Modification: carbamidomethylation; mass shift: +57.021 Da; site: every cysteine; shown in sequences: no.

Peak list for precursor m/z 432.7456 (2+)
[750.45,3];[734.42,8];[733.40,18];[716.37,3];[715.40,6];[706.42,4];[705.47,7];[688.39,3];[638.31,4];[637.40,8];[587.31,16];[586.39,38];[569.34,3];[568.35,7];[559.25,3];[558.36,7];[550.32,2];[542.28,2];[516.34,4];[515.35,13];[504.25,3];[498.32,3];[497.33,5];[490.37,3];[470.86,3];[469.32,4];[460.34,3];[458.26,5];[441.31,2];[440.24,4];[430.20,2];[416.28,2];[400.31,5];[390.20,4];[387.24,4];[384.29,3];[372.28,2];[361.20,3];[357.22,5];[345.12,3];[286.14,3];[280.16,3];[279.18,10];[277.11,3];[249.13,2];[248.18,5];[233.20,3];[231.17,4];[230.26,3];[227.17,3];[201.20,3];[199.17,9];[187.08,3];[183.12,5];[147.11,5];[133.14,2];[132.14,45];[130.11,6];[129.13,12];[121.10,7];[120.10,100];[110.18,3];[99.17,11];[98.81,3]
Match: KTGLDAFI, 0.99
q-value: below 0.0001; Organism: Nitrosopumilus maritimus; Measured neutral mass: 863.477 Da
Fragment ions: 120.10 = immonium F; 132.14 = y1; 230.26 = b2; 279.18 = y2; 400.31 = b4; 497.33 = b5-H2O; 515.35 = b5; 516.34 = b5 iso1; 568.35 = b6-H2O; 586.39 = b6; 587.31 = b6 iso1; 705.47 = a7; 715.40 = b7-H2O; 733.40 = b7; 734.42 = b7 iso1

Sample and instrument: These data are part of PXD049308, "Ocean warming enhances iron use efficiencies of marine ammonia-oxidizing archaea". organism=Nitrosopumilus maritimus SCM1. Protein digestion was performed with trypsin. Acquired on Orbitrap Fusion. MS2 resolution: low (0.5 m/z tolerance).